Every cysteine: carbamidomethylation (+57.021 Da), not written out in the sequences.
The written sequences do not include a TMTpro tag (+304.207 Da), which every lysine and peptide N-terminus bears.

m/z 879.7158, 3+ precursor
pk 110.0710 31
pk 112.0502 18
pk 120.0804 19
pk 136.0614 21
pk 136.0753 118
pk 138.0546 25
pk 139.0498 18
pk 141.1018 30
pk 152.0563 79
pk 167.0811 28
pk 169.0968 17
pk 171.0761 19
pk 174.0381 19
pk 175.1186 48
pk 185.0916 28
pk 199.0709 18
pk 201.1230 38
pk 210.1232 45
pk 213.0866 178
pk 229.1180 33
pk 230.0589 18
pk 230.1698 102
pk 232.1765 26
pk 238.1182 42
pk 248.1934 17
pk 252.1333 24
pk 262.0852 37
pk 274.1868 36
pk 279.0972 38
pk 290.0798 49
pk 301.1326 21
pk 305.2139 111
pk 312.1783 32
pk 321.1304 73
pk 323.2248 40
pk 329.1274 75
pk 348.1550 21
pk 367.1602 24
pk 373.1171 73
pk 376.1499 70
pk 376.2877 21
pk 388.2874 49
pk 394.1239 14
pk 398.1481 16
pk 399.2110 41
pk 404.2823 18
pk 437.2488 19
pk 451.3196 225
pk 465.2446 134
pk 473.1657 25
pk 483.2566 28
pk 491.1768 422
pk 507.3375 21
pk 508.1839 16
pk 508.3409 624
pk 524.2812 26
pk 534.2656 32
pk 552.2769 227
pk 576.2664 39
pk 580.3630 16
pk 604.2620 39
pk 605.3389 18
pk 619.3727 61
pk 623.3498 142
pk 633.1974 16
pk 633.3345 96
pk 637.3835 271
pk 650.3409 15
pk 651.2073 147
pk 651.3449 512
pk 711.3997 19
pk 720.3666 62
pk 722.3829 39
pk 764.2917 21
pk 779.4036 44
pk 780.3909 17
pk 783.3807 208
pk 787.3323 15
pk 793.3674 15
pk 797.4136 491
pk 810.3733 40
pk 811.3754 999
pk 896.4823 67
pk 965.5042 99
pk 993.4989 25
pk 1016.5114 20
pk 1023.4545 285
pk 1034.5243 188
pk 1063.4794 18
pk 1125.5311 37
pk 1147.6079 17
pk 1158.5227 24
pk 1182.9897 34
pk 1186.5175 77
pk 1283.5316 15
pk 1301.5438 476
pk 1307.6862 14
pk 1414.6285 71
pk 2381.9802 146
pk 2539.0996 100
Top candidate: CSVCPDYDLCS(+79.97)VCEGK
Reliability: 0.99
Alternatives: none in contention
Formula: C93[13C]14H172N23[15N]4O39PS4
Precursor mass error: -0.8 ppm
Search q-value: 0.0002
Species: Mus musculus
Peak labels: [(811.3754, "b4"), (508.3409, "y2"), (651.3449, "b3"), (797.4136, "y4"), (1301.5438, "b8"), (491.1768, "internal PDYD"), (1023.4545, "b6"), (637.3835, "y3"), (552.2769, "b2"), (451.3196, "y1"), (783.3807, "a4"), (213.0866, "internal PD"), (623.3498, "a3"), (465.2446, "b1"), (136.0753, "Imm-Y"), (305.2139, "cleaved tag"), (965.5042, "y6-H3PO4"), (633.3345, "b3-H2O"), (1186.5175, "b7"), (373.1171, "internal CPD"), (1414.6285, "b9"), (376.1499, "internal PDY"), (896.4823, "y5"), (619.3727, "y3-H2O"), (290.0798, "internal CE"), (779.4036, "y4-H2O"), (399.2110, "y4²⁺"), (604.2620, "internal PDYDL"), (279.0972, "internal DY"), (201.1230, "internal DL-CO"), (262.0852, "internal CE-CO"), (1125.5311, "y7-H3PO4"), (229.1180, "internal DL"), (534.2656, "b2-H2O"), (185.0916, "internal PD-CO"), (483.2566, "y6-H3PO4²⁺"), (524.2812, "a2"), (1158.5227, "a7"), (764.2917, "internal PDYDLC"), (437.2488, "a1"), (1063.4794, "y6"), (780.3909, "y4-NH3"), (1283.5316, "b8-H2O"), (793.3674, "b4-H2O"), (394.1239, "internal DYD")]

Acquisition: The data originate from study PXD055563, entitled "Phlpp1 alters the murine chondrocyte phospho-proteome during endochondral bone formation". Species: Mus musculus. Experimental condition: material: chondrocytes; extract: phosphopeptide enriched (Fe-NTA); fraction: 03. Digestion: trypsin. The experiment used Orbitrap Fusion Lumos as its mass spectrometer.